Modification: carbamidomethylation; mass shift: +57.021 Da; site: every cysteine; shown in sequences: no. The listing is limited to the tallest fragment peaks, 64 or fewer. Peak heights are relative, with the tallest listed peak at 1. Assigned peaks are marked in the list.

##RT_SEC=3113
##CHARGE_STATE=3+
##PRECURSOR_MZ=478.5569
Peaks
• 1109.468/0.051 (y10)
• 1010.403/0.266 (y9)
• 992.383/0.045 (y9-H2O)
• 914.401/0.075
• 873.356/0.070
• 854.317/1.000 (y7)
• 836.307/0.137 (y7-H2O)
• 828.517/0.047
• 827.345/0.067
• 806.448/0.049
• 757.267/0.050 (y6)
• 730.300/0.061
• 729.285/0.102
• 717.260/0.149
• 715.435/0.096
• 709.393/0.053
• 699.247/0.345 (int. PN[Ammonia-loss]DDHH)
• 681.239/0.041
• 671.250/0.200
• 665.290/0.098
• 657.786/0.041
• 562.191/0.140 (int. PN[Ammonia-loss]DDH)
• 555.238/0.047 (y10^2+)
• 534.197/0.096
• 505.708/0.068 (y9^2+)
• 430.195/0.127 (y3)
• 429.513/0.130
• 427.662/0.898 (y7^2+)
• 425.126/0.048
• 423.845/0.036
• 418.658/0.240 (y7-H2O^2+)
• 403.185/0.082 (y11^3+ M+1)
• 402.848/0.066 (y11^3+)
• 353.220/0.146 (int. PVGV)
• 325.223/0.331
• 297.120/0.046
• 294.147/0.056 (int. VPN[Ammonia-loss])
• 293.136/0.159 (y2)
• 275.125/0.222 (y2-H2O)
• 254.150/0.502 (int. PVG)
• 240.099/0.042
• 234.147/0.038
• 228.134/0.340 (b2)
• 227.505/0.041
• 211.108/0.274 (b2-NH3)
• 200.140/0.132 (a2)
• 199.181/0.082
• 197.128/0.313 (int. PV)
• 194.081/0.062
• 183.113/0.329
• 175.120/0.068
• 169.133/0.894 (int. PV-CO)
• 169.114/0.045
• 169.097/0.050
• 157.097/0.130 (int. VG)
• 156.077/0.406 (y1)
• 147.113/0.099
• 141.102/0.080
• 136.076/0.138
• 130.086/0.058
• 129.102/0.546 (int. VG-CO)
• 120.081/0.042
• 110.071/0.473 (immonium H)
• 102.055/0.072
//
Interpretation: LNPVGVPN[Ammonia-loss]DDHHH (favoured)
Neutral mass: 1432.649 Da

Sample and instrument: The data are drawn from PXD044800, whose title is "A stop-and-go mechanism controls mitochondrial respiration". This sample is of Saccharomyces cerevisiae origin. Conditions of this sample: material: mitochondria. The protein sample was treated with trypsin for digestion. For these measurements the instrument was Orbitrap Exploris 480.